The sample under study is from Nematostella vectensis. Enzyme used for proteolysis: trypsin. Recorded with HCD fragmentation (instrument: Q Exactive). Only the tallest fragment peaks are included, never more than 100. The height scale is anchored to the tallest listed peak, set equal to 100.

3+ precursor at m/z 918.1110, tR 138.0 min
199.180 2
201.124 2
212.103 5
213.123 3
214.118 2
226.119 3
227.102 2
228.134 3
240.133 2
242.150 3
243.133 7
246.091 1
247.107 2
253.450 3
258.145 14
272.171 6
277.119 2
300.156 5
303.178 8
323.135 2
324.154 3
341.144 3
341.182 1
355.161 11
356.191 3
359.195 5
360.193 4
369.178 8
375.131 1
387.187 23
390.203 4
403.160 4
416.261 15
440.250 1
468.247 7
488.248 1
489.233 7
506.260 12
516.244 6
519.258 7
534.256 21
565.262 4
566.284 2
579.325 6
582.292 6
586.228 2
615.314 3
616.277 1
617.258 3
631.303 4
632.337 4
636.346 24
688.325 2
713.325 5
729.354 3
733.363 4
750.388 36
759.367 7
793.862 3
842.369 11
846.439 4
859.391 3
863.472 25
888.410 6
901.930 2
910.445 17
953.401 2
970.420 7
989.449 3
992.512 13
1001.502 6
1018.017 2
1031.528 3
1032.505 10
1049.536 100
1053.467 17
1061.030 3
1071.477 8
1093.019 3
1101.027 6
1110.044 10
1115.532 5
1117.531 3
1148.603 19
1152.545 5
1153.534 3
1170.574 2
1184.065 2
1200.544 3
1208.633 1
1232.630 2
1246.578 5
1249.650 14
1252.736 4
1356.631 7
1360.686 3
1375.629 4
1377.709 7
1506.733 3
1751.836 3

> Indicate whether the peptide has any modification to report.
No modification to report.

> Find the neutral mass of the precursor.
Take the m/z, subtract 1.00728, multiply what remains by 3, and you get 2751.311 Da.

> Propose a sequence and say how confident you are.
1. SALDFPGAEINMEQTVGELNGYLQR: 99%

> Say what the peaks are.
y2 303.18, y3 416.26, y4 579.33, y5 636.35, y6 750.39, y7 863.47, y8 992.51, y9 1049.54, y10 1148.60, y11 1249.65, y12 1377.71, y15 1751.84, y20++ 1110.04, b4 387.19, b5 534.26, b6 631.30, b7 688.33, b8 759.37, b9 888.41, b10 1001.50, b11 1115.53, b12 1246.58, b13 1375.63, y6-NH3 733.36, y7-NH3 846.44, y8-NH3++ 488.25, y9-H2O 1031.53, y9-NH3 1032.51, y11-NH3 1232.63, y12-NH3 1360.69, y20-H2O++ 1101.03, b4-H2O 369.18, b5-H2O 516.24, a4 359.20, a5 506.26, int TV 201.12, int PGA 226.12, int IN 228.13, int TVG-H2O 240.13, int LQ 242.15, int EI 243.13, int NM 246.09, int TVG 258.15, int ALD 300.16, int PGAE 355.16, int NME 375.13, int PGAEI 468.25, int PGAEIN 582.29

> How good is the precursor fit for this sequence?
The error is -2.3 ppm, given a calculated m/z of 918.1131.

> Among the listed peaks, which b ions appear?
b4, b5, b6, b7, b8, b9, b10, b11, b12 and b13.

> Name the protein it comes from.
C2 domain-containing protein (NEMVEDRAFT_v1g98802, A7RZG6), residues 542 to 566.